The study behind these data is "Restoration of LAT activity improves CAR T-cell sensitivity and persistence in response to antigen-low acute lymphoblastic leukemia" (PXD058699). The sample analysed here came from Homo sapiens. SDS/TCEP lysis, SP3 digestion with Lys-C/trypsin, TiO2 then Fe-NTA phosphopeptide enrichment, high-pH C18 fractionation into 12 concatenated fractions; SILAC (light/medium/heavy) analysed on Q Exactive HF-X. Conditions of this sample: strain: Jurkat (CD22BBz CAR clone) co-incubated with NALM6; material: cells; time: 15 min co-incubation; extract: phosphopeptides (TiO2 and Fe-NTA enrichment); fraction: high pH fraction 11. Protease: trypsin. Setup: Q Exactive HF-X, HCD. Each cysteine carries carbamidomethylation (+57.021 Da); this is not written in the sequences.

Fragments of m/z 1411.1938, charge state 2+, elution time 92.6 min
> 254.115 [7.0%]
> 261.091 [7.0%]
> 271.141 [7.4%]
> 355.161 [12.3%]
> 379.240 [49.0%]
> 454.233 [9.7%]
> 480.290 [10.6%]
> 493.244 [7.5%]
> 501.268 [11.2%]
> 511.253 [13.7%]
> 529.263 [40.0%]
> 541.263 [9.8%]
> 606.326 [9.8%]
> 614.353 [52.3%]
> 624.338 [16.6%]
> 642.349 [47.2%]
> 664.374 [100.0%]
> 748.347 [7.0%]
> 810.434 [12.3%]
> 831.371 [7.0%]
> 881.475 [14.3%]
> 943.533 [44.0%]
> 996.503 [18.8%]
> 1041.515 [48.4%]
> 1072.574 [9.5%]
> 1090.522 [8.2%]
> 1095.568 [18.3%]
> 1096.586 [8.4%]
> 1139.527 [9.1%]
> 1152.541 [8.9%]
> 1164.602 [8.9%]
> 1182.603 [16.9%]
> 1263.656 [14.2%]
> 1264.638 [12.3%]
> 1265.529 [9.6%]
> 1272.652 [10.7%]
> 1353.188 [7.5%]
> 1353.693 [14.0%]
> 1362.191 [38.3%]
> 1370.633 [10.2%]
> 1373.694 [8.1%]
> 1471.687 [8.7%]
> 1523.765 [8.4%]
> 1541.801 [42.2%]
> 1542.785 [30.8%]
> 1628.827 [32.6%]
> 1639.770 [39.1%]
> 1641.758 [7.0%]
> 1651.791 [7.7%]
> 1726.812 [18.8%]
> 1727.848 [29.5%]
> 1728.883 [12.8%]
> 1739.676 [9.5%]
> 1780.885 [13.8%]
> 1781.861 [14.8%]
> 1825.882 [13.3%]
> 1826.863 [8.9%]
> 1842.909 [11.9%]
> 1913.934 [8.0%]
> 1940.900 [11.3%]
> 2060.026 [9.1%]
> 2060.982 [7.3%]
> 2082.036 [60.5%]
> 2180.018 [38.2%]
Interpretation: LPSSSGLPAADVSPATAEEPLS[+79.9663]PSTPTR[+6.0201]
ID confidence: 99%
Chemical formula: C111[13C]6H192N31O47P; Calculated monoisotopic mass: 2820.3526 Da; Matched intensity: 79%; Backbone bonds with an ion: 14 of 27; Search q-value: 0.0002; From protein: Zinc finger ZZ-type and EF-hand domain-containing protein 1 (ZZEF1, O43149); Location: 1497-1524; Precursor neutral mass: 2820.373 Da; Order taken from the database: L1-G6, P8-A9, P14-A15, A17-E19, P20-L21, P23-S24, P26-R28
Assignments: y3 = 379.240, y4 = 480.290, y6 = 664.374, y7 = 831.371, y9 = 1041.515, y12 = 1370.633, y13 = 1471.687, y15 = 1639.770, y16 = 1726.812, y17 = 1825.882, y18 = 1940.900, y21 = 2180.018, y21++ = 1090.522, b6 = 529.263, b7 = 642.349, b9 = 810.434, b10 = 881.475, b11 = 996.503, b12 = 1095.568, b13 = 1182.603, b19 = 1780.885, y9-H3PO4 = 943.533, y10-H3PO4 = 1072.574, y10-H2O = 1152.541, y12-H3PO4 = 1272.652, y13-H3PO4 = 1373.694, y15-H3PO4 = 1541.801, y16-H3PO4 = 1628.827, y18-H3PO4 = 1842.909, y19-H3PO4 = 1913.934, y21-H3PO4 = 2082.036, b5-H2O = 454.233, b6-H2O = 511.253, b7-H2O = 624.338, b13-H2O = 1164.602, b22-H3PO4 = 2060.026, a6 = 501.268, a7 = 614.353, precursor-H3PO4++ = 1362.191, internal PAAD = 355.161, internal PAADVS = 541.263